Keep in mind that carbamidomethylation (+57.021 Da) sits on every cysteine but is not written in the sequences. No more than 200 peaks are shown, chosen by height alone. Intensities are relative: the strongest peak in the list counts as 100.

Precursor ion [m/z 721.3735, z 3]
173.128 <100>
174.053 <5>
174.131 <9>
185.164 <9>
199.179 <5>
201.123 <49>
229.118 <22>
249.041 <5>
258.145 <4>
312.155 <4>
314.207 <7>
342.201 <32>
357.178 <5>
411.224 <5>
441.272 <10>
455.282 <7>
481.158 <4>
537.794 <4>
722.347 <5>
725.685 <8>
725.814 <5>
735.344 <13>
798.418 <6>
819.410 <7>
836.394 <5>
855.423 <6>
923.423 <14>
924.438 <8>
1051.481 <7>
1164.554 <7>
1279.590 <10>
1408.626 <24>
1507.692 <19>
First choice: TVLDLIVEDLQSTSEDKEK
Match probability: 99%
Modified residues: none; Molecular formula: C92H156N22O37; Monoisotopic mass: 2161.1002 Da; Precursor error: -0.7 ppm; Backbone bonds with an ion: 10 of 18; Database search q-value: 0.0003; Source protein: Protein virilizer homolog (VIRMA, Q69YN4); Protein positions: 1198-1216; Protein's organism: Homo sapiens; Measured neutral mass: 2161.099 Da; Stretches of unproven order: T1-V2, D4-I6, S14-K19
Labelled peaks: 173.128: a2+, 174.131: a2+ isotope, 201.123: b2+, 229.118: internal-LD, 258.145: y2-H2O+, 314.207: b3+, 342.201: internal-LDL, 411.224: b4-H2O+, 455.282: internal-LDLI, 735.344: y6+, 836.394: y7+, 923.423: y8+, 1051.481: y9+, 1164.554: y10+, 1279.590: y11+, 1408.626: y12+, 1507.692: y13+

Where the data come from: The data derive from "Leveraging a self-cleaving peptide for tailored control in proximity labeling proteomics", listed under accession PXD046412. The sample was obtained from Homo sapiens. Digestion was done with trypsin. The spectra were recorded on Q Exactive HF. Charge deconvolution was applied to those fragments whose charge was readable.